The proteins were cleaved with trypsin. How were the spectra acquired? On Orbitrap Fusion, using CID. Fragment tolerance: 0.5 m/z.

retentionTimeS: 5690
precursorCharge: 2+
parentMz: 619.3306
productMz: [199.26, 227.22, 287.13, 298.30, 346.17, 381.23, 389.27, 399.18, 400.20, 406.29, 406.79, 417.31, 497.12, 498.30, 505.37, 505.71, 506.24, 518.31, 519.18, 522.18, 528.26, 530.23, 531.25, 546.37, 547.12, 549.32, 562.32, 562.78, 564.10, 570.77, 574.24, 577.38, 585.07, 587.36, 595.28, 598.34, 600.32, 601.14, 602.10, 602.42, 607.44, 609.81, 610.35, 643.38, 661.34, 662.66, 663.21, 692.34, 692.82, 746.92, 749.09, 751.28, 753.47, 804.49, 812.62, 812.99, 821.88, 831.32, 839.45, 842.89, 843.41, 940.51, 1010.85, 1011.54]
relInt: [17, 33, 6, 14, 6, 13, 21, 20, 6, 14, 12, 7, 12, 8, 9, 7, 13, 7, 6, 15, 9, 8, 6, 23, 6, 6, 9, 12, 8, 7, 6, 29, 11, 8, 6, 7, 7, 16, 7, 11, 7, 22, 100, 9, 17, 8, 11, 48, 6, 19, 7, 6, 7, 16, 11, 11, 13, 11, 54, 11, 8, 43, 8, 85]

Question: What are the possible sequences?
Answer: LLATFDGMTLR
Confidence: 99%

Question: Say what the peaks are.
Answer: 389.27 [y3], 577.38 [y5], 692.34 [y6], 839.45 [y7], 940.51 [y8], 1011.54 [y9], 506.24 [y9^2], 562.78 [y10^2], 227.22 [b2], 298.30 [b3], 399.18 [b4], 546.37 [b5], 661.34 [b6], 381.23 [b4-H2O], 528.26 [b5-H2O], 643.38 [b6-H2O], 199.26 [a2], 610.35 [precursor-H2O^2], 400.20 [b4 M+1]

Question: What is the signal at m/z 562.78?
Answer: Assignment for m/z 562.78: y10^2, i.e. the last 10 residues (LATFDGMTLR), charge 2+.

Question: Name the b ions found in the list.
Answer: b2, b3, b4, b5 and b6.

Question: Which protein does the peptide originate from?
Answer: Asparagine synthetase domain-containing protein (AB1Y20_000417, A0AB34K5A2), residues 100 to 110.

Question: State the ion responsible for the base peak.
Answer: The identity of the m/z 610.35 peak is precursor-H2O^2: the whole peptide after loss of water.